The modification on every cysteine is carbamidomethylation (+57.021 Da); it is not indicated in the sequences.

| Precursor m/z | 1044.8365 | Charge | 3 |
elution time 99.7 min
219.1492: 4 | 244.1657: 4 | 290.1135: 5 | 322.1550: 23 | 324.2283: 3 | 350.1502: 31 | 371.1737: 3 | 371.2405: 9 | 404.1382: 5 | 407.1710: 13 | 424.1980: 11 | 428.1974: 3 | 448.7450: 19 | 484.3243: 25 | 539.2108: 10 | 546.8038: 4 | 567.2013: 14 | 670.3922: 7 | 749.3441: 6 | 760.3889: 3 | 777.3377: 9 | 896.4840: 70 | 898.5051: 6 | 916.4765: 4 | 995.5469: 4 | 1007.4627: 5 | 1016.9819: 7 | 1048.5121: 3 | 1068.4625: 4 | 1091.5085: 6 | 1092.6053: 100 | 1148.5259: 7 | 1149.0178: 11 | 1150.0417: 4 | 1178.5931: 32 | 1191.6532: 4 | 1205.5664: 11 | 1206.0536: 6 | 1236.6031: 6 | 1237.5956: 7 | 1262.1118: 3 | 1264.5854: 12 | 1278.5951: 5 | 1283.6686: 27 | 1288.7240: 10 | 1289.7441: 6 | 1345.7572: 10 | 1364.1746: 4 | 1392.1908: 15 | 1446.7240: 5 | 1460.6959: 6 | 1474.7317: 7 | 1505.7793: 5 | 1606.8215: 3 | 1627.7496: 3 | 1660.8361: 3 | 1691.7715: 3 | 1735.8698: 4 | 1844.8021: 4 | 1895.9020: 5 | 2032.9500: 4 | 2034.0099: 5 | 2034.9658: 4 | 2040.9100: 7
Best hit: YWGCPIPIIHCETCGPVPVPEADLPVR
Confidence: 99%
Calculated mass: 3131.5031 Da
Intensity explained: 74%
Source protein: Leucine--tRNA ligase (leuS, A0A3G8M1A8)
Residues: 443-469
Measured neutral mass: 3131.488 Da
Order not fixed by the main ion series: Y1-W2, P5-I6, P7-I9, P16-V17, P20-E21, A22-D23, P25-R27
Fragment matches:
a2: 322.1550
IPI internal: 324.2283
b2: 350.1502
CPI internal: 371.1737
y3: 371.2405
WGC internal: 404.1382
b3: 407.1710
GCPI internal: 428.1974
y8^2: 448.7450
y4: 484.3243
a4: 539.2108
y10^2: 546.8038
b4: 567.2013
y6: 670.3922
a6: 749.3441
b6: 777.3377
y8: 896.4840
y9: 995.5469
y18^2: 1016.9819
y10: 1092.6053
y21^2: 1178.5931
y23^2: 1283.6686
y12: 1288.7240
y13: 1345.7572
y25^2: 1392.1908
y14: 1505.7793
y15: 1606.8215
b13: 1627.7496
y16: 1735.8698
b15: 1844.8021
y17: 1895.9020
y18: 2032.9500
b17: 2040.9100

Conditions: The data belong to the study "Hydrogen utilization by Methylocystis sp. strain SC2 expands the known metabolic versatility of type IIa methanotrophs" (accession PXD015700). Source organism: Methylocystis hydrogenophila. The study tests whether the type IIa methanotroph Methylocystis sp. strain SC2 can use hydrogen together with methane to raise biomass and protein yield. Cultures were grown at different CH4/O2 ratios with or without added H2, and their proteomes were compared by label-free proteomics. Recorded for this sample: strain: SC2; material: cells. The digesting enzyme was trypsin. The instrument in this experiment was Q Exactive.